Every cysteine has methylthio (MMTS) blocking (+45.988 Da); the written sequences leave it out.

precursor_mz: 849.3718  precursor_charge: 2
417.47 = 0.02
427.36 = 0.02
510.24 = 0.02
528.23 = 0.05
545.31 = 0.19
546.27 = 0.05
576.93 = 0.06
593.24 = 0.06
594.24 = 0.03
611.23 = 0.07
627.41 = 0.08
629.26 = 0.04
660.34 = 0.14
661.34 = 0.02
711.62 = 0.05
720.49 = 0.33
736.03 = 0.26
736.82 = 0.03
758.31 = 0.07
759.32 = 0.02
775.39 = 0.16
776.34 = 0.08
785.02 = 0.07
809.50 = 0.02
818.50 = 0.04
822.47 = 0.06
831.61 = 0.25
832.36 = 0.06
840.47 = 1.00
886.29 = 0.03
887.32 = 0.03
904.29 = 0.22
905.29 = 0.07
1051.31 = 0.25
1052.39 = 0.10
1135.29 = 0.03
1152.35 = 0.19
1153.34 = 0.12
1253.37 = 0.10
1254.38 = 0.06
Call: EEWTTFEDDQKNR (very high)
PTMs: none; Formula: C72H104N20O28; Calculated monoisotopic mass: 1696.7329 Da; Precursor error: -2.3 ppm; Share of listed intensity explained: 68%; Backbone bonds with an ion: 9 of 12; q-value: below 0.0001; Taxon: Bemisia tabaci; Precursor neutral mass: 1696.729 Da; Residues whose order the peaks leave open: Q10-R13
Ion assignments: 545.31 = y4 | 627.41 = y10 2+ | 629.26 = b5-H2O | 660.34 = y5 | 661.34 = y5 isotope | 720.49 = y11 2+ | 758.31 = y6-NH3 | 759.32 = y6-NH3 isotope | 775.39 = y6 | 785.02 = y12 2+ | 840.47 = p-H2O 2+ | 886.29 = y7-H2O | 904.29 = y7 | 1051.31 = y8 | 1052.39 = y8 isotope | 1152.35 = y9 | 1253.37 = y10 | 1254.38 = y10 isotope

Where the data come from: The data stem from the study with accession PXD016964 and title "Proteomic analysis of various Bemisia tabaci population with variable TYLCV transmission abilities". Organism(s): Bemisia tabaci. Recorded for this sample: material: whole adult insects; medium: cotton seedlings. Digestion protease: trypsin. Mass spectrometer used: LTQ Orbitrap Velos. Fragment tolerance: 0.5 m/z.